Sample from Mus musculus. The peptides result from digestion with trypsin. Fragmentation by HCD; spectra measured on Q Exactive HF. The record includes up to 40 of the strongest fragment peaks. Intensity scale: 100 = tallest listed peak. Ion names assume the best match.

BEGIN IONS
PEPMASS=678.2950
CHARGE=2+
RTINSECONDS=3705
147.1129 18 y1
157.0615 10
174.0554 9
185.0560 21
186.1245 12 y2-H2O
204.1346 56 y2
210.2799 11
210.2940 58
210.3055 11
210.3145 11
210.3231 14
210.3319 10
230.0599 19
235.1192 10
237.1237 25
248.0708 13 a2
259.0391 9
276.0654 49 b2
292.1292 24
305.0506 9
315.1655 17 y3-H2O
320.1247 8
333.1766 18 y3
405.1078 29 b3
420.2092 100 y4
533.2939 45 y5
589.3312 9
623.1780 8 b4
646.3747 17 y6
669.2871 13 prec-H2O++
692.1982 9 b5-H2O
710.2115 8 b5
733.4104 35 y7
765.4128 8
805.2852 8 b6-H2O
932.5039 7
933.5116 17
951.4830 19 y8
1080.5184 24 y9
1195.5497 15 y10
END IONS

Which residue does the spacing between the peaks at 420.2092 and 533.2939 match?
The step is 113.0847; leucine or isoleucine (L/I) has residue mass 113.0841 and matches it.

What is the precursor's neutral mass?
Evaluating 2 × (m/z − 1.00728) gives 1354.575 Da.

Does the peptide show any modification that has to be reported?
Yes. Reportable: carbamidomethylation on C1 and dioxidation on W4.

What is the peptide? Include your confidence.
C(cam)DEW(diox)SIISEGK
ID confidence: 0.90
Competing matches: none

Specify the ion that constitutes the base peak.
m/z 420.2092, ion y4, the last 4 residues (SEGK), charge 1+.

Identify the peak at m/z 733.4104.
At m/z 733.4104: y7, corresponding to the last 7 residues (SIISEGK), charge 1+.

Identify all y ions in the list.
y1, y2, y3, y4, y5, y6, y7, y8, y9 and y10.

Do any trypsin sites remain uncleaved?
It has none.